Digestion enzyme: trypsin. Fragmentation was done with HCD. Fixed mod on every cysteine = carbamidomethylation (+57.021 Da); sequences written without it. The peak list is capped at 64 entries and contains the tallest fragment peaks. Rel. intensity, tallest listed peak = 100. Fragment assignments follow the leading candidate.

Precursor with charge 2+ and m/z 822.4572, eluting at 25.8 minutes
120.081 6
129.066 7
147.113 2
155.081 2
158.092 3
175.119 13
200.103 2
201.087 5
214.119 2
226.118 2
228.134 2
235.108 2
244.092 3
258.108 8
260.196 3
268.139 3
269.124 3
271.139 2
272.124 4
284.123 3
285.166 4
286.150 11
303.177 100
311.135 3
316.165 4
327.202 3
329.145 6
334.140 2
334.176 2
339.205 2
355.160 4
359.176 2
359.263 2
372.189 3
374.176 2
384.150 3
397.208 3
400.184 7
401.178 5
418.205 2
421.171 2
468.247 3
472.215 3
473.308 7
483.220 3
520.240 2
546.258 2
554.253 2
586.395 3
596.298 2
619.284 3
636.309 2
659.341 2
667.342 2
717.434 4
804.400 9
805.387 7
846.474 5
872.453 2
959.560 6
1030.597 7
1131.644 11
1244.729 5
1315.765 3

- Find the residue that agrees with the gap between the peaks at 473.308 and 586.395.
  A difference of 113.087 is observed; it matches leucine or isoleucine (L/I), residue mass 113.084.

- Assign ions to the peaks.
  y1 at 147.11, y2 at 260.20, y3 at 359.26, y4 at 473.31, y5 at 586.40, y6 at 717.43, y7 at 846.47, y8 at 959.56, y9 at 1030.60, y10 at 1131.64, y11 at 1244.73, y12 at 1315.77, b2 at 129.07, b3 at 258.11, b4 at 329.15, b5 at 400.18, b4-H2O at 311.14, b7-H2O at 596.30, b8-H2O at 667.34, a5 at 372.19, int AEA at 272.12, int INV at 327.20, int MIN at 359.18, int LEM at 374.18

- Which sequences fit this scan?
  GAEAALTALEMINVLK (prob. 0.99)

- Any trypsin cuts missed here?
  No, none.